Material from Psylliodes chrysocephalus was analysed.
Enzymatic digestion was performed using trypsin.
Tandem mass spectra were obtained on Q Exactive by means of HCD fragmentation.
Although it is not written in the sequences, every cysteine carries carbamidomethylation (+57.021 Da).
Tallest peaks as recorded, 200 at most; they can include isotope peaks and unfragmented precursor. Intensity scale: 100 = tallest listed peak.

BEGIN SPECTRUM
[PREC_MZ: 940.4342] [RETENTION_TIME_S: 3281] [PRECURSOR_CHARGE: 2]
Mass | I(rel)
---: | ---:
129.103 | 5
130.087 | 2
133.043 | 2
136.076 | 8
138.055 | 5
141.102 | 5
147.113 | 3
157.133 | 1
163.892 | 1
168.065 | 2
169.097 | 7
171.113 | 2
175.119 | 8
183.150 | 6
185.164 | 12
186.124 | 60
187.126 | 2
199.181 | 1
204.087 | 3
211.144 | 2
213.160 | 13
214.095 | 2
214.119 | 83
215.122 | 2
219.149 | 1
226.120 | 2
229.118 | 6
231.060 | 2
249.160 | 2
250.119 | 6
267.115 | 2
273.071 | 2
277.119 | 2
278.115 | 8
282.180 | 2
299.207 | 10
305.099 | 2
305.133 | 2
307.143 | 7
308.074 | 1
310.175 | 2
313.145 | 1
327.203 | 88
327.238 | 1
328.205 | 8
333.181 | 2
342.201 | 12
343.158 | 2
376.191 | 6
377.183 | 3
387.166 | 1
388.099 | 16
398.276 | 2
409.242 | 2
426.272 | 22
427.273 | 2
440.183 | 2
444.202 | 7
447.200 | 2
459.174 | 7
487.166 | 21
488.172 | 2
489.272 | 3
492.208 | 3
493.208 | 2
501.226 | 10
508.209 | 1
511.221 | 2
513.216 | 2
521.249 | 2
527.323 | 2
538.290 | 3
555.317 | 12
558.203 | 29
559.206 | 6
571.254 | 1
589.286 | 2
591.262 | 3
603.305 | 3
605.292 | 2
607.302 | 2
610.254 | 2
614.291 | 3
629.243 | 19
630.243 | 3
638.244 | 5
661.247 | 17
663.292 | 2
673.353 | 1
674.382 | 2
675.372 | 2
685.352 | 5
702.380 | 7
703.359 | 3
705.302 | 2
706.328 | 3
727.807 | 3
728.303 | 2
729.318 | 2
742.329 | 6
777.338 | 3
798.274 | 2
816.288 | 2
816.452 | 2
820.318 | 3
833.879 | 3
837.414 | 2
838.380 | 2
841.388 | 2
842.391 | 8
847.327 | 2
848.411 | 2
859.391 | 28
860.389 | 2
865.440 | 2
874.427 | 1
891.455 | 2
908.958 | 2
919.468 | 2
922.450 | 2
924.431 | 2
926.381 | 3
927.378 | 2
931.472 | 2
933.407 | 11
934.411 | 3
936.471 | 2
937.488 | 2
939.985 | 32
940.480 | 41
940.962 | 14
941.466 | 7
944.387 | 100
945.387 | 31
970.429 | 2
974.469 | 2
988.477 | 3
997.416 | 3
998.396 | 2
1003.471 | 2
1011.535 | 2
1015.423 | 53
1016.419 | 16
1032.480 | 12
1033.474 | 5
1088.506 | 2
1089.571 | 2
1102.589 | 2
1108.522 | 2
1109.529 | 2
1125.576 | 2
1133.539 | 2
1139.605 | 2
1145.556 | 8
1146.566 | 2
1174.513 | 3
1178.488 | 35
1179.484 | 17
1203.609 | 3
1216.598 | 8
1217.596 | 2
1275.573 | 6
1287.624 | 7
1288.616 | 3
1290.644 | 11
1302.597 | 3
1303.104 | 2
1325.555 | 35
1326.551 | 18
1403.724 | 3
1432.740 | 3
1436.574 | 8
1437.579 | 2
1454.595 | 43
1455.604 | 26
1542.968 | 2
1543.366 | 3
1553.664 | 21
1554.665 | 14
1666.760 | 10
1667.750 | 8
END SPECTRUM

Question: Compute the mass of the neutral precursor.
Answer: 1878.854 Da = 2 × (m/z − 1.00728).

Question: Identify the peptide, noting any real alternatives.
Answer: NVLVEFYAPWCGHCK
Assignment confidence: confident
Alternatives: none

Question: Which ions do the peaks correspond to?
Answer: 129.103 y1-H2O; 130.087 y1-NH3; 133.043 imm. C(cam); 136.076 imm. Y; 141.102 int(AP-CO); 147.113 y1; 169.097 int(AP); 185.164 int(VL-CO); 186.124 a2; 187.126 a2 M+1; 213.160 int(VL); 214.119 b2; 215.122 b2 M+1; 229.118 int(VE); 277.119 int(EF); 299.207 a3; 307.143 y2; 310.175 b3-NH3; 327.203 b3; 328.205 b3 M+1; 342.201 int(LVE); 398.276 a4; 409.242 b4-NH3; 426.272 b4; 427.273 b4 M+1; 440.183 int(EFY); 444.202 y3; 489.272 int(LVEF); 501.226 y4; 511.221 int(EFYA); 527.323 a5; 538.290 b5-NH3; 555.317 b5; 661.247 y5; 674.382 a6; 685.352 b6-NH3; 702.380 b6; 727.807 y11²⁺; 728.303 y11²⁺ M+1; 777.338 y12²⁺; 833.879 y13²⁺; 847.327 y6; 848.411 b7-NH3; 865.440 b7; 944.387 y7; 945.387 y7 M+1; 998.396 y8-NH3; 1015.423 y8; 1016.419 y8 M+1; 1178.488 y9; 1179.484 y9 M+1; 1325.555 y10; 1326.551 y10 M+1; 1436.574 y11-H2O; 1437.579 y11-H2O M+1; 1454.595 y11; 1455.604 y11 M+1; 1553.664 y12; 1554.665 y12 M+1; 1666.760 y13; 1667.750 y13 M+1